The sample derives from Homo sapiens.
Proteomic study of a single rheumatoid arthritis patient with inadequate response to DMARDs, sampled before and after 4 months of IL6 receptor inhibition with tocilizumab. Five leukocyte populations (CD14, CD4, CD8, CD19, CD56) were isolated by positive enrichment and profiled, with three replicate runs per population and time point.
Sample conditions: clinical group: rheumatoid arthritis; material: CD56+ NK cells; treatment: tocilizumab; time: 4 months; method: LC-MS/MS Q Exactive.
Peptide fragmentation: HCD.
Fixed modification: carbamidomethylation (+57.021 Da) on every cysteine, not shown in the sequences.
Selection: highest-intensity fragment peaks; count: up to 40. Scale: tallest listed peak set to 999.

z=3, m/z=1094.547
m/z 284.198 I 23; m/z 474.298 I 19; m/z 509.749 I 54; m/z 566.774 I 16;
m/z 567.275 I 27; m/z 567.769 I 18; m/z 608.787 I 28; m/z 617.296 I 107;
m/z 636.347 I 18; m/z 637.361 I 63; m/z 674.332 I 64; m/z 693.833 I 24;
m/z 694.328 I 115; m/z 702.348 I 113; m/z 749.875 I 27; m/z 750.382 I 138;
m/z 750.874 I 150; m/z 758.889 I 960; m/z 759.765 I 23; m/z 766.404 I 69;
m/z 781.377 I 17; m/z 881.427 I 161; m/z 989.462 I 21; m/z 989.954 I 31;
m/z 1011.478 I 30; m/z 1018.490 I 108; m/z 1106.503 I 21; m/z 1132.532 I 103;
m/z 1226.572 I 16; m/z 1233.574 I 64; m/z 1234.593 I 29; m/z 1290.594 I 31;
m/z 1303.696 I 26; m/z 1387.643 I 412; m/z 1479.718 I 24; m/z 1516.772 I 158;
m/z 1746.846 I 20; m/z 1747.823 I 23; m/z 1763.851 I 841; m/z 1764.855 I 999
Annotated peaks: y4 (474.298), y5 +Y (637.361), y6 +E (766.404), y7 +D (881.427), y8 +H (1018.490), y8(2+) (509.749), y9 +N (1132.532), y9(2+) (566.774), y10 +T (1233.574), y10(2+) (617.296), y12(2+) +GI (702.348), y13 +I (1516.772), y13(2+) (758.889), b6 (674.332), y10-NH3(2+) (608.787), y12-NH3(2+) (693.833), y13-H2O(2+) (749.875), y13-NH3(2+) (750.382), b15-H2O (1747.823)
Top candidate: (ac)-DSKTVTDMLMTICARIGITNHDEYSLVR, 90%
Chemical formula: C138H229N39O47S3; Calculated mass: 3280.5890 Da; Share of listed intensity explained: 44%; Backbone bonds with an ion: 10 of 27; Source protein: Talin-1 (TLN1, Q9Y490); Protein positions: 104-131; Species: Homo sapiens; Neutral mass: 3280.619 Da; Order not fixed by the main ion series: D1-T6, D7-R15, G17-I18, S25-R28